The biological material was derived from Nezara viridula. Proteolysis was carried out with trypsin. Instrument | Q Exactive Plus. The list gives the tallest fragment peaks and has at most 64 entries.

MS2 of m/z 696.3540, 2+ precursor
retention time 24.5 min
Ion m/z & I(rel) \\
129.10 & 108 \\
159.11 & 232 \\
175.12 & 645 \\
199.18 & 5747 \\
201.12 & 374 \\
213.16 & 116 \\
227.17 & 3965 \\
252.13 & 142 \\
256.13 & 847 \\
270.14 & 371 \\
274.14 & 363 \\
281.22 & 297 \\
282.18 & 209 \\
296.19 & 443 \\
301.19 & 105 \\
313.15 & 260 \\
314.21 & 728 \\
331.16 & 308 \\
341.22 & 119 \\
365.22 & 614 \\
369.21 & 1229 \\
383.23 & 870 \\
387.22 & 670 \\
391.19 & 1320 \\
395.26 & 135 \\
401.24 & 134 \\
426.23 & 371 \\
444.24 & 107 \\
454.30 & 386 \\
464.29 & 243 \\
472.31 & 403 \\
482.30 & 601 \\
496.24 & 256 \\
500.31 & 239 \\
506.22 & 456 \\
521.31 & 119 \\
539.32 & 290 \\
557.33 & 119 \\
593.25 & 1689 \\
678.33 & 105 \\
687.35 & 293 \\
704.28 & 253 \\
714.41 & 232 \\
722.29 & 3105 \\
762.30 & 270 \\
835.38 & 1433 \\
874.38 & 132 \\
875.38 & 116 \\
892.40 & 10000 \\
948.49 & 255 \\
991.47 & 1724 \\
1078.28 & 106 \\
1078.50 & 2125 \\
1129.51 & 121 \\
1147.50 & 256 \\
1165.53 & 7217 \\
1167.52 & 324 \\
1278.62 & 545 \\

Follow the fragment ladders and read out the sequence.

The uncharged mass of the precursor at m/z 696.3540 (2+) is 1390.693 Da.

Start at 19.018 (water plus a proton) and follow the y series from the C-terminus:
y1 175.12: +156.10 = R
y3 391.19: +216.07 = a gap that could be D + T, or E + S
y4 506.22: +115.03 = D
y5 593.25: +87.03 = S
y6 722.29: +129.04 = E
y7 835.38: +113.09 = L/I
y8 892.40: +57.02 = G
y9 991.47: +99.07 = V
y10 1078.50: +87.03 = S
y11 1165.53: +87.03 = S
y12 1278.62: +113.09 = L/I
Subtract the last y ion from the whole peptide (MH+): 113.08 = L/I

b series, reading in from the N-terminus, initial value a proton (1.007):
b2 227.17: +226.16 = tentatively L/I + L/I
b3 314.21: +87.04 = S
b4 401.24: +87.03 = S
b5 500.31: +99.07 = V
b6 557.33: +57.02 = G

From these steps alone: LLSSVGLESD<gap 216.07>R. Leu and Ile weigh the same, so both are written L.

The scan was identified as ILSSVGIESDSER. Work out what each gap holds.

216.07 Da is SE, whose residues add up to 216.075.
Whole peptide: calculated 1390.694 Da, measured 1390.693.

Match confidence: confident, 99%
Peak identities: y1 175.12 | y3 391.19 | y4 506.22 | y5 593.25 | y6 722.29 | y7 835.38 | y8 892.40 | y9 991.47 | y9^2 496.24 | y10 1078.50 | y11 1165.53 | y12 1278.62 | b2 227.17 | b3 314.21 | b4 401.24 | b5 500.31 | b6 557.33 | y6-18 704.28 | y8-18 874.38 | y8-17 875.38 | b3-18 296.19 | b4-18 383.23 | b5-18 482.30 | b6-18 539.32 | a2 199.18 | a5 472.31 | parent-18^2 687.35 | LS internal 201.12 | SSV-18 internal 256.13 | SSV internal 274.14 | SSVG internal 331.16 | LSSV internal 387.22